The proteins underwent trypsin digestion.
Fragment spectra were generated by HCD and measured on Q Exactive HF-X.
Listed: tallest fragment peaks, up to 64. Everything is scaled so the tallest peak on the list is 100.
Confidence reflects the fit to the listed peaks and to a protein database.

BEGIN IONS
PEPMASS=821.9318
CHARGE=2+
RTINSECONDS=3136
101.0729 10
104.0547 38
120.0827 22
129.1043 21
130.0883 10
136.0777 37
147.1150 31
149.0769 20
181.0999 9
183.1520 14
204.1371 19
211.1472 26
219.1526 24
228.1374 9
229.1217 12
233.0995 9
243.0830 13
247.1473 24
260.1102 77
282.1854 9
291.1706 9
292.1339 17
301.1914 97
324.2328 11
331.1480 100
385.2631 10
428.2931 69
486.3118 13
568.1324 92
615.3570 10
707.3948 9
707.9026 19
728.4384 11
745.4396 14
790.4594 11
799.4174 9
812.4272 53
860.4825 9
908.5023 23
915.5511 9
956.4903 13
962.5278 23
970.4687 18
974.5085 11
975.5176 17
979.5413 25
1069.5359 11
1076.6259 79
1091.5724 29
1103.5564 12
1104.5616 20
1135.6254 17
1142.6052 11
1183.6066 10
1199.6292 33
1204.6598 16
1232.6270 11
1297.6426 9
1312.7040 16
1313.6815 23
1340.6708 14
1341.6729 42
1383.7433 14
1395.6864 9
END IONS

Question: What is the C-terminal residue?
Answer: That is lysine (K).

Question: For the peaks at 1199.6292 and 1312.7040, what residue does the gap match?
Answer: With a residue mass of 113.0841, leucine or isoleucine (L/I) matches the gap of 113.0748.

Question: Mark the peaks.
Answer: 101.0729 = immonium Q | 104.0547 = immonium M | 129.1043 = y1-H2O+ | 130.0883 = y1-NH3+ | 136.0777 = immonium Y | 147.1150 = y1+ | 243.0830 = b2-NH3+ | 260.1102 = b2+ | 282.1854 = PAI internal | 292.1339 = GYA internal | 331.1480 = b3+ | 428.2931 = y4+ | 745.4396 = y7+ | 908.5023 = y8+ | 979.5413 = y9+ | 1135.6254 = y11-CH4SO+ | 1142.6052 = y10+ | 1199.6292 = y11+ | 1312.7040 = y12+ | 1383.7433 = y13+

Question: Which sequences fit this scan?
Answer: MQALGYAYAM[+15.9949]VPAIK
Confidence: 99%
Competing matches: n/a
Probable second peptide in the scan: VFYQENMIETPLR (2+), giving 247.1473 = b2+ | 385.2631 = y3+ | 486.3118 = y4+ | 615.3570 = y5+ | 728.4384 = y6+